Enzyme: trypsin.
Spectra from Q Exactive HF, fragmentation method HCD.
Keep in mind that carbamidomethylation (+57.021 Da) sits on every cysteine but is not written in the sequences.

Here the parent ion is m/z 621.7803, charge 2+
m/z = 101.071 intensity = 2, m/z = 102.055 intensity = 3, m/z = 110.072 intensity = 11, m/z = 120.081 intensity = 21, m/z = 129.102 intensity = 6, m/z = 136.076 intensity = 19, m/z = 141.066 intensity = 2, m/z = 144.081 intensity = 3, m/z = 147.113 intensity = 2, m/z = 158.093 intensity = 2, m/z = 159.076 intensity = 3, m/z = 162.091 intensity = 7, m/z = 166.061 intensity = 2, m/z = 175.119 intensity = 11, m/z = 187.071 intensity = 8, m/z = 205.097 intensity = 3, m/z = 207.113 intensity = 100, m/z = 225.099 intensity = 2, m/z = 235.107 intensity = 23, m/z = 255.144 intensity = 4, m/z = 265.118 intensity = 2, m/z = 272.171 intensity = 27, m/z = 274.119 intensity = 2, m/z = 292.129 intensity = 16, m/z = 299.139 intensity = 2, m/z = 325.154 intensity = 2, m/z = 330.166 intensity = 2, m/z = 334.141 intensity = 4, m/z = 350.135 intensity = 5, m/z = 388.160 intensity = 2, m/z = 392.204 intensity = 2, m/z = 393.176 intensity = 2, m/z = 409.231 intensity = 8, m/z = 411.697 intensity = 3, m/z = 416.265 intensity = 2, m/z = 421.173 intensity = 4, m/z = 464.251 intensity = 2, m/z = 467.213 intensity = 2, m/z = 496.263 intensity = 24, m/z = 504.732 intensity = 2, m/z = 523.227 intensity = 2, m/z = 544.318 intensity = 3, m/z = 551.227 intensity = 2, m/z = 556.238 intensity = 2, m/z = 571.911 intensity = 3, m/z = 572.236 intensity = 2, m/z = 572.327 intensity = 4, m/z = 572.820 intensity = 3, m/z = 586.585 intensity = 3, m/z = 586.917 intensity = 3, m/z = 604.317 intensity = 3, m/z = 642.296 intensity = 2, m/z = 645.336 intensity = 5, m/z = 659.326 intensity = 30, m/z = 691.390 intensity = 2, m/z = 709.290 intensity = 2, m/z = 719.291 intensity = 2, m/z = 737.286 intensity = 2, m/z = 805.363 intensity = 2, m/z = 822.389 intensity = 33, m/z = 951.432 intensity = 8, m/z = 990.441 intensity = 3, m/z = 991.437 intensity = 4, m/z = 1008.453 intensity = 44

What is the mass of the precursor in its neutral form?
It is 1241.546 Da, since (m/z − 1.00728) × 2 gives that value.

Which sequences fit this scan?
#1 SFGEYYSHPR - very strong, 99%

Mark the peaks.
a2+ = 207.11, y8+ = 1008.45, y6+ = 822.39, y5+ = 659.33, y2+ = 272.17, y4+ = 496.26, b2+ = 235.11, imm(F) = 120.08, imm(Y) = 136.08, b3+ = 292.13, y1+ = 175.12, imm(H) = 110.07, y3+ = 409.23, internal-GE = 187.07, y7+ = 951.43, internal-GEY = 350.14, y2-NH3+ = 255.14, internal-FGE = 334.14, b4+ = 421.17, internal-FG = 205.10, imm(E) = 102.06, internal-GE-CO = 159.08, y6++ = 411.70, y8-H2O+ = 990.44, a4+ = 393.18, y8++ = 504.73, y5-NH3+ = 642.30, y7-H2O++ = 467.21, y6-NH3+ = 805.36, internal-YYSH = 551.23, y1-NH3+ = 158.09, y5++ = 330.17, internal-YSH = 388.16, y3-NH3+ = 392.20, b3-H2O+ = 274.12, internal-SH = 225.10

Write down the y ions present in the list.
y1, y2, y3, y4, y5, y6, y7 and y8.

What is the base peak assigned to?
The signal at m/z 207.113 is annotated a2+: the first 2 residues (SF), charge 1+, minus CO.

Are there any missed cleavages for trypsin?
No missed sites.

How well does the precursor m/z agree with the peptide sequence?
Referenced to the computed m/z of 621.7805, the error is -0.4 ppm.